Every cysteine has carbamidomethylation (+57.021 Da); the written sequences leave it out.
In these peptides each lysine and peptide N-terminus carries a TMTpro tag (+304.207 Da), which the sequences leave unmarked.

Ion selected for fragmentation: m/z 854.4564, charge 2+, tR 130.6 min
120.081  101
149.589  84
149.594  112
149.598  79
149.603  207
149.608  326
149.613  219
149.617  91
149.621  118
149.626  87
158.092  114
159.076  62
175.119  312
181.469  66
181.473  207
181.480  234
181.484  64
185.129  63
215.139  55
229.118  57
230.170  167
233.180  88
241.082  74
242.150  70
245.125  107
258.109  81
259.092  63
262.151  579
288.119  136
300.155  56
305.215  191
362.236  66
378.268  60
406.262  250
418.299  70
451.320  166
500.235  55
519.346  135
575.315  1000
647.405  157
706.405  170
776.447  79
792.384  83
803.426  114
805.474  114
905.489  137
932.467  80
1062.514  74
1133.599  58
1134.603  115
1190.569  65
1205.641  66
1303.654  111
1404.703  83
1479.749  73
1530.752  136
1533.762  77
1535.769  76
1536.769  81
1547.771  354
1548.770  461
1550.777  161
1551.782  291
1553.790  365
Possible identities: {"TLQEEIDALESR": "high"}
PTMs: only the fixed ones | Elemental formula: C66[13C]7H123N17[15N]2O27 | Theoretical neutral mass: 1706.9011 Da | Explained intensity: 36% | Bonds covered: 8 of 11 | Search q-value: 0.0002 | Measured neutral mass: 1706.898 Da | Residues whose order the peaks leave open: I6-D7, A8-E10
Assignments:
120.081  101 none
149.589  84 none
149.594  112 none
149.598  79 none
149.603  207 none
149.608  326 none
149.613  219 none
149.617  91 none
149.621  118 none
149.626  87 none
158.092  114 y1-NH3
159.076  62 none
175.119  312 y1
181.469  66 none
181.473  207 none
181.480  234 none
181.484  64 none
185.129  63 none
215.139  55 none
229.118  57 none
230.170  167 none
233.180  88 none
241.082  74 none
242.150  70 none
245.125  107 y2-NH3
258.109  81 none
259.092  63 none
262.151  579 y2
288.119  136 none
300.155  56 int. IDA
305.215  191 tag ion
362.236  66 none
378.268  60 a1
406.262  250 b1
418.299  70 none
451.320  166 none
500.235  55 int. LQEE
519.346  135 b2
575.315  1000 y5
647.405  157 b3
706.405  170 none
776.447  79 b4
792.384  83 none
803.426  114 y7
805.474  114 none
905.489  137 b5
932.467  80 y8
1062.514  74 none
1133.599  58 b7
1134.603  115 none
1190.569  65 none
1205.641  66 none
1303.654  111 none
1404.703  83 none
1479.749  73 none
1530.752  136 none
1533.762  77 none
1535.769  76 none
1536.769  81 none
1547.771  354 none
1548.770  461 none
1550.777  161 none
1551.782  291 none
1553.790  365 none

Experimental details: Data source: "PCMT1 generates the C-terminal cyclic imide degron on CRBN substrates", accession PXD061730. The study covers Homo sapiens and Mus musculus. Experimental condition: run type: fraction series; material: hippocampus; tmt channels: wild type and Crbn knockout mice (4 each); fraction: 10. Proteins were proteolysed with trypsin. The measurements used Orbitrap Eclipse as the mass spectrometer and HCD for fragmentation.